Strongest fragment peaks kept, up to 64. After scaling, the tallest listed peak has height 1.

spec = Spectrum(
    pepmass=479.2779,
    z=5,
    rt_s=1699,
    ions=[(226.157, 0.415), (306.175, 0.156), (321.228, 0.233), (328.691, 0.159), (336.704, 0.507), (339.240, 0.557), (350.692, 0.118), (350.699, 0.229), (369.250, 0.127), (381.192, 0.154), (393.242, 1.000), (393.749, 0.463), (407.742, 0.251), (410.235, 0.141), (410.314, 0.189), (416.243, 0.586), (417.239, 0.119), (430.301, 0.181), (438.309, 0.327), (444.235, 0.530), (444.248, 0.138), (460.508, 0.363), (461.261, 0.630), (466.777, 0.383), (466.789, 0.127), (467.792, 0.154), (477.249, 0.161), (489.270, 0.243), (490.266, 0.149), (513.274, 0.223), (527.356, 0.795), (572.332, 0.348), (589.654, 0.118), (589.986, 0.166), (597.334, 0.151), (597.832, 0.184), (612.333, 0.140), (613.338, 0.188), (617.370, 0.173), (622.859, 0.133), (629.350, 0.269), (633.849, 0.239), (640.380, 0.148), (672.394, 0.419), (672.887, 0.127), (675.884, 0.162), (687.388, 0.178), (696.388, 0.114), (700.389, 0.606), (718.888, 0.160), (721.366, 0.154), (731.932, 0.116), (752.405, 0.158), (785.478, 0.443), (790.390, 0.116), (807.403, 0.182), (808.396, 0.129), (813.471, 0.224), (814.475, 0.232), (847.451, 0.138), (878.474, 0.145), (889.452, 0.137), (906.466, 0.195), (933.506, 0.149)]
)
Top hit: RTWKGAIFGGFKSKDSVPKLVA - probable
Modified residues: none; Formula: C112H178N30O28; Bonds covered: 9 of 21; Protein's organism: Mus musculus; Measured neutral mass: 2391.353 Da; Order not fixed by the main ion series: R1-W3, F8-S13, K14-S16, K19-A22
Peak identities: 306.175 b5-H2O++, 339.240 internal PKL, 350.699 b6++, 416.243 a3, 430.301 y4, 438.309 internal VPKL, 444.235 b3, 527.356 y5, 572.332 b4, 589.654 b16+++, 589.986 b16+++ isotope, 612.333 b5-NH3, 629.350 b5, 672.394 a6, 700.389 b6, 718.888 b13++, 785.478 a7, 813.471 b7, 814.475 b7 isotope, 933.506 b17++

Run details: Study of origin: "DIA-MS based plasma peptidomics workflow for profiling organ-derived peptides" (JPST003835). Sample species: Mus musculus. The peptides under study were measured in the absence of a protease digestion step. The experiment used timsTOF HT as its mass spectrometer.